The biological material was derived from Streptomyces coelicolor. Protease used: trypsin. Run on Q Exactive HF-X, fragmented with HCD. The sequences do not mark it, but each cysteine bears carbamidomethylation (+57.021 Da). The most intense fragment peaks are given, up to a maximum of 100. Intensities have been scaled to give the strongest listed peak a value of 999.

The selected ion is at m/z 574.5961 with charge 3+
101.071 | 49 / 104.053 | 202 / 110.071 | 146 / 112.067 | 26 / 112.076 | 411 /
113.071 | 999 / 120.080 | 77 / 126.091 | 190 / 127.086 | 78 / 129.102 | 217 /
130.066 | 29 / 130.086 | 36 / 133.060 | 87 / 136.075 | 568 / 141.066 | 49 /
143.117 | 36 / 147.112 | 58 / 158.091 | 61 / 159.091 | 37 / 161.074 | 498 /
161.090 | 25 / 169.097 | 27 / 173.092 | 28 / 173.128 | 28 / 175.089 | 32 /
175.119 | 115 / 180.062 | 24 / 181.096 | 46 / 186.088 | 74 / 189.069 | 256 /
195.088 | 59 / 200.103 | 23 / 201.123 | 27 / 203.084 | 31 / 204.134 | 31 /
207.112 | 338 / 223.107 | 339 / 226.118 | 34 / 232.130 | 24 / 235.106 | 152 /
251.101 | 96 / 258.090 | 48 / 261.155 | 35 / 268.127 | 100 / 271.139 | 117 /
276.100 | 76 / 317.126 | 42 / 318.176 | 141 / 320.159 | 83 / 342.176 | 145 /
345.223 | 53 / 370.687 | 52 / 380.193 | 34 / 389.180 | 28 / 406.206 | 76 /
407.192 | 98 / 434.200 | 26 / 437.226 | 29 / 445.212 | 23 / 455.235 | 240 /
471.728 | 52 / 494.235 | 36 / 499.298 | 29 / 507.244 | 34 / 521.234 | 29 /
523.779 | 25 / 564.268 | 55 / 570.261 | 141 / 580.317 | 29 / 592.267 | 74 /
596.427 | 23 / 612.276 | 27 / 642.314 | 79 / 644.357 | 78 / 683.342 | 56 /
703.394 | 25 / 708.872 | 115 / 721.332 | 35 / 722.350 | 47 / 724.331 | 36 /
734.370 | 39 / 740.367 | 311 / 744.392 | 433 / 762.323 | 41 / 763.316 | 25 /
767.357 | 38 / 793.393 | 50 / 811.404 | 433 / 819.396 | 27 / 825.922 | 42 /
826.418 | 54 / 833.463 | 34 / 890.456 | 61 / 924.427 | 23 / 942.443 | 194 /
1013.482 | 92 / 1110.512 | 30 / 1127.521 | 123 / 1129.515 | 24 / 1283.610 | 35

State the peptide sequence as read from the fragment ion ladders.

A precursor at m/z 574.5961 with charge 3+ means a neutral mass of 1720.766 Da.

The y ions, taken from the C-terminus, build up from water plus a proton (19.018):
y1 147.112: +128.094 = K
y2 204.134: +57.022 = G
y3 261.155: +57.021 = G
y4 318.176: +57.021 = G
y5 455.235: +137.059 = H
y6 570.261: +115.026 = D
y7 683.342: +113.081 = L/I
y8 740.367: +57.025 = G
y9 811.404: +71.037 = A
y10 942.443: +131.039 = M
y11 1013.482: +71.039 = A
y12 1127.521: +114.039 = N
y(n) 1283.610: +156.089 = a gap that fits R, or G + V (order open)
From the final y ion to the whole peptide (MH+): 438.16 = residues left unassigned

b ions in order from the N-terminus, measured from a proton (1.007):
b2 189.069: +188.062 = a gap that fits G + M, or S + T (order open)
b3 276.100: +87.031 = S

Given the precursor mass, the b ion at 276.100 and the y ion at 1283.610 break bonds that are 163.07 apart: Y

That gives [gap 188.062]SY[gap 156.089]NAMAGLDHGGGK; these steps do not settle the rest. L is written for L/I.

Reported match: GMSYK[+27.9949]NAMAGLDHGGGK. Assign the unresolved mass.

188.062 = GM (calculated 188.062)
156.089 = K[+27.9949] (calculated 156.090)
Whole peptide: calculated 1720.766 Da, measured 1720.766.

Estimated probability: 0.90
Ions assigned:
- 104.053: immonium M
- 110.071: immonium H
- 129.102: y1-H2O
- 130.086: y1-NH3
- 136.075: immonium Y
- 147.112: y1
- 158.091: int. NA-CO
- 161.074: a2
- 175.089: int. AM-CO
- 186.088: int. NA
- 189.069: b2
- 195.088: int. HG
- 203.084: int. AM
- 204.134: y2
- 223.107: int. SY-CO
- 251.101: int. SY
- 258.090: b3-H2O
- 261.155: y3
- 271.139: int. K[+27.9949]N
- 276.100: b3
- 317.126: int. NAM
- 318.176: y4
- 320.159: int. YK[+27.9949]
- 342.176: y7++
- 370.687: y8++
- 389.180: int. SYK[+27.9949]-H2O
- 406.206: y9++
- 407.192: int. SYK[+27.9949]
- 434.200: int. YK[+27.9949]N
- 455.235: y5
- 471.728: y10++
- 507.244: y11++
- 521.234: int. SYK[+27.9949]N
- 564.268: y12++
- 570.261: y6
- 642.314: y13++
- 683.342: y7
- 722.350: y8-H2O
- 740.367: y8
- 762.323: b7-H2O
- 767.357: y15++
- 793.393: y9-H2O
- 811.404: y9
- 924.427: y10-H2O
- 942.443: y10
- 1013.482: y11
- 1127.521: y12
- 1283.610: y13